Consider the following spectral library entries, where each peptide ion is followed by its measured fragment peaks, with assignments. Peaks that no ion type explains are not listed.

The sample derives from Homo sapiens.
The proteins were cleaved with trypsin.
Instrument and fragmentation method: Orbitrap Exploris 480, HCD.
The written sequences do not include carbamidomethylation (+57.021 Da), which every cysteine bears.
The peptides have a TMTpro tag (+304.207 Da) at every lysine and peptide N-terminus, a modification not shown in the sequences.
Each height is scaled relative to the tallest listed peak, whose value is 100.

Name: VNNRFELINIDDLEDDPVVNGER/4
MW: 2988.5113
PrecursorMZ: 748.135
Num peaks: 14
120.081 38 Imm-F
158.092 12 y1-NH3
175.119 100 y1
305.214 34 whole tag
404.282 15 b1
475.226 14 y4
532.794 15 b6++
574.293 27 y5
589.336 27 b7++
645.878 20 b8++
673.362 12 y6
702.899 37 b9++
770.415 55 y7
874.468 49 b12++
Assignment confidence: very strong